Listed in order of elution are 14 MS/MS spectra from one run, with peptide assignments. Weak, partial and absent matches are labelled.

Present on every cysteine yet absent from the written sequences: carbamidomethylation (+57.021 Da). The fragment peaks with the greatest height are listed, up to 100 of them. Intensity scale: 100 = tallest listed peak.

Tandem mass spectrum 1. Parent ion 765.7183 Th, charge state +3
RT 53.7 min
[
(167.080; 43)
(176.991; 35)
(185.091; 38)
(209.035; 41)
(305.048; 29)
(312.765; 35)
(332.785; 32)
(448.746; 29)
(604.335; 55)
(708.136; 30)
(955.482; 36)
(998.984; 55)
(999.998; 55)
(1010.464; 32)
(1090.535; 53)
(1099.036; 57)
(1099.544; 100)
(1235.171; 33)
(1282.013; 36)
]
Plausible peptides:
  PSLSSTSSRPTTGFHFAASLSR at M+1	60%
Fragment matches: 167.080 = b2-H2O | 185.091 = b2 | 604.335 = y6 | 955.482 = y18++ | 998.984 = y19++ | 1090.535 = y21-NH3++ | 1099.036 = y21++ | 1099.544 = y21++ 13C

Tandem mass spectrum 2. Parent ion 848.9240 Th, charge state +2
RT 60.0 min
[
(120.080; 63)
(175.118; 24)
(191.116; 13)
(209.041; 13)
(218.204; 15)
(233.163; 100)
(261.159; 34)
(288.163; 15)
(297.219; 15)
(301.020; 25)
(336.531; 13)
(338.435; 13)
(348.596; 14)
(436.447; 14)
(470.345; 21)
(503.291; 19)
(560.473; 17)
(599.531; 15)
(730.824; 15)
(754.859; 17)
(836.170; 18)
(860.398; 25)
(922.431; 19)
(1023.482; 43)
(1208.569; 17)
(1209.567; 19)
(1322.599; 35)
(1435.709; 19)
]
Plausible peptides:
  FIINGQTSSNMAGSLR at M+1	90%
Molecular formula: C71H118N22O24S; Theoretical neutral mass: 1694.8410 Da; Explained intensity: 59%; Species: Nitrospira moscoviensis
Fragment matches: 120.080 = F immonium | 175.118 = y1 | 233.163 = a2 | 261.159 = b2 | 503.291 = y5 | 922.431 = y9 | 1023.482 = y10 | 1208.569 = y12 | 1209.567 = y12 13C | 1322.599 = y13 | 1435.709 = y14

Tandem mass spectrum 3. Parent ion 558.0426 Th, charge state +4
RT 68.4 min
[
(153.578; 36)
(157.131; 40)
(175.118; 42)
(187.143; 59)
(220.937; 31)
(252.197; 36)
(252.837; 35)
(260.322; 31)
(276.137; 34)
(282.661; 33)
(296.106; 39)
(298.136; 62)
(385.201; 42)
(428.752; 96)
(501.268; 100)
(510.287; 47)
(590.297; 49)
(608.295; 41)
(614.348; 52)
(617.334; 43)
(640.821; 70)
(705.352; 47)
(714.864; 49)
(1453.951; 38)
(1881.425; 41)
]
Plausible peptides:
  M(ox)KVIEIAFTCYPVTDLRR at M+1	90%
Molecular formula: C99H162N26O28S2; Theoretical neutral mass: 2227.1493 Da; Explained intensity: 36%; Species: Nitrospira moscoviensis
Fragment matches: 175.118 = y1 | 276.137 = b2 | 428.752 = y7++ | 510.287 = y8++ | 590.297 = y9++ | 617.334 = b5 | 640.821 = y10++ | 705.352 = y11-H2O++

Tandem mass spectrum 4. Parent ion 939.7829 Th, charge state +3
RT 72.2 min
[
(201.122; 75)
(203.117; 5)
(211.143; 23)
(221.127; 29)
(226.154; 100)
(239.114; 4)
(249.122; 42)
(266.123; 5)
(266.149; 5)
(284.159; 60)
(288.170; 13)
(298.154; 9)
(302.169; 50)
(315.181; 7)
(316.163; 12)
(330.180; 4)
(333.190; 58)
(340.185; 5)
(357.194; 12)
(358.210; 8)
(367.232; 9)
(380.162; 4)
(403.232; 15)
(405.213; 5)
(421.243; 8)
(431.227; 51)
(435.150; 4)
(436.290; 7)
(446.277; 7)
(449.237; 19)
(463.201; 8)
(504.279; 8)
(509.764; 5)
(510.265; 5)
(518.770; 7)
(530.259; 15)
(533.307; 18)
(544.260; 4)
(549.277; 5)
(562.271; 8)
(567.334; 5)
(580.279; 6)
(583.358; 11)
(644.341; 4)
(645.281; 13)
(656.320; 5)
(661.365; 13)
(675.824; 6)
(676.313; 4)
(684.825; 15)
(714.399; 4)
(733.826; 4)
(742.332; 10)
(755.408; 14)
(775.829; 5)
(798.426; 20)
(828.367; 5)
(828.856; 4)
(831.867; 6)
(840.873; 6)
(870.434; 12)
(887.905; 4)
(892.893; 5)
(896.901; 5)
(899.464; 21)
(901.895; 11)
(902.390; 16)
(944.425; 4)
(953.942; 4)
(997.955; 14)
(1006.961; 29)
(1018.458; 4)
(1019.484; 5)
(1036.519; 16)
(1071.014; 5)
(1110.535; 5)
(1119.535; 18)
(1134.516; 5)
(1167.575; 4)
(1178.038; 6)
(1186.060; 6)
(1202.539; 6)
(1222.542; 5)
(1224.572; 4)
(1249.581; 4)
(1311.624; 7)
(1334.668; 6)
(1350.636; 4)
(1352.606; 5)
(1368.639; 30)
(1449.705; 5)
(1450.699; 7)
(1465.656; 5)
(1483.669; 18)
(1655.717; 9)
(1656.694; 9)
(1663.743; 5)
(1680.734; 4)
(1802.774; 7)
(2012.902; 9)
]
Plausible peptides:
  TVTFMPKPIFGDN(deam)GSGMHTHQSIWK	99%
Molecular formula: C127H189N33O36S2; Theoretical neutral mass: 2816.3414 Da; Precursor mass error: -5.2 ppm; Explained intensity: 82%; Species: Nitrospira moscoviensis
Fragment matches: 201.122 = b2 | 211.143 = internal PI | 221.127 = internal TF-CO | 226.154 = internal PK | 239.114 = internal HT | 249.122 = internal TF | 266.123 = internal HQ | 284.159 = b3-H2O | 302.169 = b3 | 315.181 = y2-H2O | 316.163 = y2-NH3 | 333.190 = y2 | 357.194 = internal MPK | 358.210 = internal PIF | 380.162 = internal TFM | 421.243 = a4 | 431.227 = b4-H2O | 435.150 = internal FGDN(deam) | 436.290 = internal PKPI | 446.277 = y3 | 449.237 = b4 | 509.764 = y8-H2O++ | 510.265 = y8-H2O++ 13C | 518.770 = y8++ | 530.259 = internal PIFGD | 533.307 = y4 | 562.271 = b5-H2O | 580.279 = b5 | 583.358 = internal PKPIF | 644.341 = y5-NH3 | 645.281 = internal PIFGDN(deam) | 656.320 = y11++ | 661.365 = y5 | 675.824 = y12-H2O++ | 676.313 = y12-NH3++ | 684.825 = y12++ | 733.826 = y13-NH3++ | 742.332 = y13++ | 798.426 = y6 | 828.367 = y15++ | 892.893 = y16-H2O++ | 899.464 = y7 | 901.895 = y16++ | 902.390 = y16++ 13C | 997.955 = y18-H2O++ | 1006.961 = y18++ | 1036.519 = y8 | 1071.014 = y19++ | 1110.535 = y20-H2O++ | 1119.535 = y20++ | 1134.516 = b21-NH3++ | 1167.575 = y9 | 1178.038 = b22-NH3++ | 1224.572 = y10 | 1249.581 = y22-H2O++ | 1311.624 = y11 | 1334.668 = b12 | 1350.636 = y12-H2O | 1368.639 = y12 | 1449.705 = b13 | 1450.699 = b13 13C | 1465.656 = y13-H2O | 1483.669 = y13 | 1655.717 = y15 | 1802.774 = y16 | 2012.902 = y18

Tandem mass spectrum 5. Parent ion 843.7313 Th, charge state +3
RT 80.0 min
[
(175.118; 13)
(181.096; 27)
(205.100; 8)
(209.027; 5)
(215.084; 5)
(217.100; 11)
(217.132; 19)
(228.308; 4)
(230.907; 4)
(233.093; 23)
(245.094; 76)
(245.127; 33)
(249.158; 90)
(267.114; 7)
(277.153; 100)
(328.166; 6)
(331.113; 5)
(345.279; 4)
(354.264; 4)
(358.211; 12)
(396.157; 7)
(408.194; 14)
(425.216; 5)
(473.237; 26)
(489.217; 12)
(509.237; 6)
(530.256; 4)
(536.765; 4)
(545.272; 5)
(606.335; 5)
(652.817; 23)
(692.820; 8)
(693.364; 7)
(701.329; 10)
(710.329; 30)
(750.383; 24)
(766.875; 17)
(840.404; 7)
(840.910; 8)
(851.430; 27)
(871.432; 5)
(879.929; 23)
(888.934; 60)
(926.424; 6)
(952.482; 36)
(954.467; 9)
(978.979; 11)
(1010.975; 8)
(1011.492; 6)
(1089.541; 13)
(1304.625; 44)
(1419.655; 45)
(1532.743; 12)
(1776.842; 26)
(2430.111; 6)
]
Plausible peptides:
  LYMTPM(ox)PFLN(deam)GGTHTTGSGLNFR	95%
Molecular formula: C112H169N29O34S2; Theoretical neutral mass: 2528.1828 Da; Precursor mass error: -4.2 ppm; Explained intensity: 89%; Species: Nitrospira moscoviensis
Fragment matches: 175.118 = y1 | 205.100 = internal MT-CO | 215.084 = internal MT-H2O | 217.100 = internal PM(ox)-CO | 217.132 = internal PF-CO | 233.093 = internal MT | 245.094 = internal PM(ox) | 245.127 = internal PF | 249.158 = a2 | 277.153 = b2 | 358.211 = internal PFL | 396.157 = internal YMT | 408.194 = b3 | 473.237 = internal PFLN(deam) | 489.217 = internal PM(ox)PF | 509.237 = b4 | 530.256 = internal PFLN(deam)G | 536.765 = y10-NH3++ | 545.272 = y10++ | 606.335 = y5 | 652.817 = y13++ | 693.364 = y6 | 701.329 = y14-H2O++ | 710.329 = y14++ | 750.383 = y7 | 766.875 = y15++ | 840.404 = y16++ | 840.910 = y16++ 13C | 851.430 = y8 | 879.929 = y17-H2O++ | 888.934 = y17++ | 952.482 = y9 | 978.979 = y19-CH4SO++ | 1010.975 = y19++ | 1089.541 = y10 | 1304.625 = y13 | 1419.655 = y14 | 1532.743 = y15 | 1776.842 = y17

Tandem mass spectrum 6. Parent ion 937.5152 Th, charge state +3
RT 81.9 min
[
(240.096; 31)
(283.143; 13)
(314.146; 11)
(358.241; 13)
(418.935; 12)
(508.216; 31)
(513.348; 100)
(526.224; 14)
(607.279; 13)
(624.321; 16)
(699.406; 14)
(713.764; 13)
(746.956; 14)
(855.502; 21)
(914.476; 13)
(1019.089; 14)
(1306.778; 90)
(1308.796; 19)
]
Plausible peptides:
  QQGQTVMFVAIDGKPAGLLGVADPIKR at M+1	60%
Fragment matches: 240.096 = b2-NH3 | 314.146 = b3 | 513.348 = y4 | 526.224 = b5-NH3 | 699.406 = y6 | 855.502 = y8 | 1019.089 = y20++ | 1306.778 = y13

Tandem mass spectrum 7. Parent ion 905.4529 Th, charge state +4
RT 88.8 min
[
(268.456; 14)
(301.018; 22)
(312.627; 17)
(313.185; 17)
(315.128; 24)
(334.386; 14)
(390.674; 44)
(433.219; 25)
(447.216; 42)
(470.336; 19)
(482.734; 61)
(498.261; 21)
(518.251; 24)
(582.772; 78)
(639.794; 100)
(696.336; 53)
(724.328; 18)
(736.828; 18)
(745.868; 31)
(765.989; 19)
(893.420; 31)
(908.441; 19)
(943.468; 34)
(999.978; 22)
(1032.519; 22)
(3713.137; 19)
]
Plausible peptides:
  HAYHDVGLAAENLVLQATALGLASHQM(ox)AGYHVDK at M+2	85%
Molecular formula: C159H246N46O49S; Theoretical neutral mass: 3615.7892 Da; Explained intensity: 71%; Species: Nitrospira moscoviensis
Fragment matches: 312.627 = b5++ | 313.185 = internal LQA | 315.128 = internal AEN | 390.674 = b7++ | 447.216 = b8++ | 482.734 = b9++ | 498.261 = y4 | 518.251 = b10++ | 582.772 = b11++ | 639.794 = b12++ | 696.336 = b13++ | 745.868 = b14++ | 893.420 = b8 | 943.468 = y18++

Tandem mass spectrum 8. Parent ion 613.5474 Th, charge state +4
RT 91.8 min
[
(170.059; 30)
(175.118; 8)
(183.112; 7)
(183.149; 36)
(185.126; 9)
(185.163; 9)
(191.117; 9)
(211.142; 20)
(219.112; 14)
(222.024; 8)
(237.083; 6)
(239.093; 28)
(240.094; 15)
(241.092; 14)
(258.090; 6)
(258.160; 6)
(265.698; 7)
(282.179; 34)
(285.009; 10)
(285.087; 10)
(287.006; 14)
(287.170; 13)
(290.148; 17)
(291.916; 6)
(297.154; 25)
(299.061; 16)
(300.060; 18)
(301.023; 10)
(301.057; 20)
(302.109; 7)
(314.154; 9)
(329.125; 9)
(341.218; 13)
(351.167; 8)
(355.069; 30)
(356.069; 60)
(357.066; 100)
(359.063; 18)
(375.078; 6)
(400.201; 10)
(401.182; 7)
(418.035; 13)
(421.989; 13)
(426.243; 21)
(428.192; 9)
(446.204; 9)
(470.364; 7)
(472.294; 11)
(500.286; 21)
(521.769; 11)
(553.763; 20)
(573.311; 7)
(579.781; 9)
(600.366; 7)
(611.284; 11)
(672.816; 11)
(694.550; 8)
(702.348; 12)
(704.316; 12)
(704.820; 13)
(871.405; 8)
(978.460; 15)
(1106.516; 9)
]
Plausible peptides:
  AGMSVPIAFAVWDGANIERN(deam)GM(ox)K	80%
  AGMSVPIAFAVWDGAN(deam)IERNGM(ox)K	10%
The doubt is over which residue is modified.
Species: Nitrospira moscoviensis
Fragment matches for the first candidate: 287.170 = y3-CH4SO | 329.125 = b4-H2O | 351.167 = y3 | 428.192 = b5-H2O | 446.204 = b5 | 553.763 = y10++ | 702.348 = y19+++ | 704.316 = y12++ | 704.820 = y12++ 13C | 978.460 = y8 | 1106.516 = y10

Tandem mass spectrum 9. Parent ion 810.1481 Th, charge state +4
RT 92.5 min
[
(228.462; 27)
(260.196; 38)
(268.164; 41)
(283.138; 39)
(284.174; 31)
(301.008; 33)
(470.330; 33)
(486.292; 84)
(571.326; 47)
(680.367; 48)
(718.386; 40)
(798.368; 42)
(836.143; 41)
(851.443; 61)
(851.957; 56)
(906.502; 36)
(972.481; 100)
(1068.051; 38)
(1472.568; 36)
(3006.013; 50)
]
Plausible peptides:
  MTPGIGFVFPGQGSQSVGM(ox)GQALYEGHPELK at M+2	40%
  M(ox)TPGIGFVFPGQGSQSVGMGQALYEGHPELK at M+2	10%
The doubt is over which residue is modified.
Fragment matches for the first candidate: 260.196 = y2 | 268.164 = internal PGI | 283.138 = internal PGQ | 486.292 = y4 | 571.326 = internal PGIGFV | 680.367 = y6 | 972.481 = y8

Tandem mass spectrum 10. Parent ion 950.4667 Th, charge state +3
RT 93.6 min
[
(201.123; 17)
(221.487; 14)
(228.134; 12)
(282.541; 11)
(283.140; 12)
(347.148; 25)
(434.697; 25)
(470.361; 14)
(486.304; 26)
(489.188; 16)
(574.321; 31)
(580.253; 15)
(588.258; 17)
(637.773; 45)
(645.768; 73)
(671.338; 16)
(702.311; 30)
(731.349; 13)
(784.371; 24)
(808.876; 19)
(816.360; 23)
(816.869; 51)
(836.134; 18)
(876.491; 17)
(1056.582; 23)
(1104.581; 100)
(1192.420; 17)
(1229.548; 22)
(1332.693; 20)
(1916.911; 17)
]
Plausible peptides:
  GRWEM(ox)AHYQDLLDIPMYNIPTIR at M+1	80%
  GRW(ox)EMAHYQDLLDIPMYNIPTIR at M+1	5%
The doubt is over which residue is modified.
Species: Nitrospira moscoviensis
Fragment matches for the first candidate: 228.134 = internal NI | 486.304 = y4 | 588.258 = b9++ | 645.768 = b10++ | 702.311 = b11++ | 816.360 = b13++ | 816.869 = b13++ 13C | 876.491 = y7 | 1104.581 = y9 | 1332.693 = y11

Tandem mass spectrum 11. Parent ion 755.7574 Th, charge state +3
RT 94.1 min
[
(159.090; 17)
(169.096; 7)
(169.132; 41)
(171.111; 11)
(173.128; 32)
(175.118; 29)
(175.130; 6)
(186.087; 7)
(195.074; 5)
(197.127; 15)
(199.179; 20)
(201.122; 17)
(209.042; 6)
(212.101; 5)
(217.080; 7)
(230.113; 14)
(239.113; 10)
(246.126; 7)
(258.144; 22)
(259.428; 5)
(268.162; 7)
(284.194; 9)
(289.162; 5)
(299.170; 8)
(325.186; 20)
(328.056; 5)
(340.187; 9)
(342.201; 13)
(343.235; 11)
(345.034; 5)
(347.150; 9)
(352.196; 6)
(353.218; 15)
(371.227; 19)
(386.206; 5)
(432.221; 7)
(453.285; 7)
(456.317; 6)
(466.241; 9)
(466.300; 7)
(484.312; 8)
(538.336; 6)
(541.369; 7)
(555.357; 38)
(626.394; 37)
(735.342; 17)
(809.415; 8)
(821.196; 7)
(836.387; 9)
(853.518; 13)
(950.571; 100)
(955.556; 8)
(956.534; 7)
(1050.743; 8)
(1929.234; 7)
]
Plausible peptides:
  SIGLLGQLSTDTQPVQAPLGLR at M+1	90%
Molecular formula: C99H170N28O32; Theoretical neutral mass: 2263.2536 Da; Explained intensity: 69%; Species: Nitrospira moscoviensis
Fragment matches: 169.096 = internal AP | 169.132 = internal PV-CO | 171.111 = internal IG | 173.128 = a2 | 175.118 = y1 | 186.087 = internal GQ | 197.127 = internal PV | 201.122 = b2 | 212.101 = internal TQ-H2O | 217.080 = internal TD | 230.113 = internal TQ | 258.144 = b3 | 268.162 = internal PLG | 284.194 = internal IGL | 299.170 = internal LGQ | 325.186 = internal QPV | 343.235 = a4 | 353.218 = b4-H2O | 371.227 = b4 | 456.317 = a5 | 466.300 = b5-H2O | 484.312 = b5 | 538.336 = y5-NH3 | 555.357 = y5 | 626.394 = y6 | 853.518 = y8 | 950.571 = y9

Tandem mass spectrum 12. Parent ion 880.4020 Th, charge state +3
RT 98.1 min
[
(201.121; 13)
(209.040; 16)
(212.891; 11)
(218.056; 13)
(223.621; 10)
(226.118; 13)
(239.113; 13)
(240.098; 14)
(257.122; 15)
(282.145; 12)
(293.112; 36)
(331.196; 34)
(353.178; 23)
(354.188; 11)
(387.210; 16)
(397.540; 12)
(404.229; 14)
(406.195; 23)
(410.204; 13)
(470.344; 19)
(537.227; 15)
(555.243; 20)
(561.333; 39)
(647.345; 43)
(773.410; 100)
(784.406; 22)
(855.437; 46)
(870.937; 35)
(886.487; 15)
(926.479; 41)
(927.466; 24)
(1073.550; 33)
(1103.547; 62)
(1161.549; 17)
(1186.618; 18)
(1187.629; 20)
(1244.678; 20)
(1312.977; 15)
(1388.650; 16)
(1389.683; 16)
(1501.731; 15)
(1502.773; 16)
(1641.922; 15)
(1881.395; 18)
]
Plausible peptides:
  YEIMM(ox)TSGCANFIGCIPDATTLR at M+2	70%
  YEIM(ox)MTSGCANFIGCIPDATTLR at M+2	20%
The doubt is over which residue is modified.
Species: Nitrospira moscoviensis
Fragment matches for the first candidate: 293.112 = b2 | 387.210 = y7++ | 406.195 = b3 | 561.333 = y5 | 773.410 = y7 | 1103.547 = y10

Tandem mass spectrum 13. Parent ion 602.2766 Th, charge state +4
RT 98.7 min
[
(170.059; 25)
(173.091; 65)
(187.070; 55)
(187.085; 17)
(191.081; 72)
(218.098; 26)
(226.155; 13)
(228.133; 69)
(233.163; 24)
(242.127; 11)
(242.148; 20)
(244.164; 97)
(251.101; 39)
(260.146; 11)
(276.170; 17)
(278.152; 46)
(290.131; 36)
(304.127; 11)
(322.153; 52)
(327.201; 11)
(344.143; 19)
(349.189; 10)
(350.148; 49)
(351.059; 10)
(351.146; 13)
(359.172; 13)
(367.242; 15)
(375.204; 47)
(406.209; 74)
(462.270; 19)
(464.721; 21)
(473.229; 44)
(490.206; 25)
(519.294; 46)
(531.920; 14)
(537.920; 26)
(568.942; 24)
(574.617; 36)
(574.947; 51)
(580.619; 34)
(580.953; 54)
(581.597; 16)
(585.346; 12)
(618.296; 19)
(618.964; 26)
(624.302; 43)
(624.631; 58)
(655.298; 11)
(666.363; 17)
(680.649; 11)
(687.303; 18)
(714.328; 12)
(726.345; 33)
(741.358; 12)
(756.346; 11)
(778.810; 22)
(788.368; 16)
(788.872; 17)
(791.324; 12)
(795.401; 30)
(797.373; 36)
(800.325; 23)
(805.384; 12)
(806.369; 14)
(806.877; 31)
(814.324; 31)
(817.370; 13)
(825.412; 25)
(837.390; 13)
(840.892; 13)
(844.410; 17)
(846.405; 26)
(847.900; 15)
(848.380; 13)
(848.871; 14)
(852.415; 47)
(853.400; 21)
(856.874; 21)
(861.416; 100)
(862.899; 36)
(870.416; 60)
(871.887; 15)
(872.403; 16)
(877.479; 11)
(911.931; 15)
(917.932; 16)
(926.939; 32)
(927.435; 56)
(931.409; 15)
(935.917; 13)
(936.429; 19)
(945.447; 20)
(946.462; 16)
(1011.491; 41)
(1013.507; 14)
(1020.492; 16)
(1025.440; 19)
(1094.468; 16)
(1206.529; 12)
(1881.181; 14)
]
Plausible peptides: unassigned

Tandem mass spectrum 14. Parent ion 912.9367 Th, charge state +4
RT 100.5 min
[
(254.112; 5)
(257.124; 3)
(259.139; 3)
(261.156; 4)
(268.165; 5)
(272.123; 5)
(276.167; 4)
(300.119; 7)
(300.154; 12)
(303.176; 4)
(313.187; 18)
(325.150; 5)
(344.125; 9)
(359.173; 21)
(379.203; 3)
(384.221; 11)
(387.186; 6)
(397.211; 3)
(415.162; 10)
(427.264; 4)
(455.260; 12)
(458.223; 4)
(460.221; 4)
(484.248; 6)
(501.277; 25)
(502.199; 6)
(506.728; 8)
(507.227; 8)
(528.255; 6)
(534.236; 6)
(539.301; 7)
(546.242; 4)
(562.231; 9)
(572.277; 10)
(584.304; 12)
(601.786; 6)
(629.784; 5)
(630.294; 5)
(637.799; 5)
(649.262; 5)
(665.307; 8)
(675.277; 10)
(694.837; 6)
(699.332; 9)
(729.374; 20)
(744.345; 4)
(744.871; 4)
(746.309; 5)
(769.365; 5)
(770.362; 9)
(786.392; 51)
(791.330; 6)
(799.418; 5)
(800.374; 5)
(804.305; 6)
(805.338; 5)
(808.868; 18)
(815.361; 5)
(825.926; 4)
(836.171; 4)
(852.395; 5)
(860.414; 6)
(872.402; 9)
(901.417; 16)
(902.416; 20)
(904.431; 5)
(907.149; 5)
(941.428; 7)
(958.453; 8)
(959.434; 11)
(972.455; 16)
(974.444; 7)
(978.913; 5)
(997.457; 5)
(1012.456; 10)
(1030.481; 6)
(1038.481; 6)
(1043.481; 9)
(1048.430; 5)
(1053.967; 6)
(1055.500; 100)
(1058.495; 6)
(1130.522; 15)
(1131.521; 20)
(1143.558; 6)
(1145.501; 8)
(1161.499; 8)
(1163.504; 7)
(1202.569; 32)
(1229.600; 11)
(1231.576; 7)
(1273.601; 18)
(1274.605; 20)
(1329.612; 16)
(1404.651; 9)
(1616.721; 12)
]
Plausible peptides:
  ALQAAECGASAIDAIVLSTTSPDMAFPSTACHVQR at M+2	99%
Molecular formula: C153H248N44O53S3; Theoretical neutral mass: 3645.7226 Da; Explained intensity: 49%; Species: Nitrospira moscoviensis
Fragment matches: 254.112 = internal AAE-H2O | 272.123 = internal AAE | 300.119 = internal SPD | 300.154 = internal AID | 303.176 = y2 | 313.187 = b3 | 344.125 = internal PDM | 384.221 = b4 | 387.186 = internal SAID | 415.162 = internal PDMA | 427.264 = a5 | 455.260 = b5 | 507.227 = y13+++ | 528.255 = y9++ | 539.301 = y4 | 562.231 = internal PDMAF | 584.304 = b6 | 601.786 = y10++ | 699.332 = y5 | 744.345 = b7 | 770.362 = y6 | 808.868 = y14++ | 852.395 = y15++ | 872.402 = b9 | 941.428 = b10-H2O | 958.453 = y8 | 959.434 = b10 | 1012.456 = b11-H2O | 1030.481 = b11 | 1038.481 = y9-NH3 | 1055.500 = y9 | 1143.558 = b12 | 1202.569 = y10 | 1273.601 = y11 | 1274.605 = y11 13C | 1329.612 = b14 | 1404.651 = y12 | 1616.721 = y14

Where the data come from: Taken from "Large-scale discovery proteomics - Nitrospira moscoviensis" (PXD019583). The sample under study is from Nitrospira moscoviensis. Sample details: run type: fraction series; strain: M-1; genome: NZ_CP011801.1; material: cells; medium: NOB mineral salts medium with nitrite; setting: membrane bioreactor, steady state; extract: soluble protein fraction, high pH reversed-phase fractionated; fraction: high pH fraction 7. The proteins had been digested by trypsin. Spectra from Q Exactive.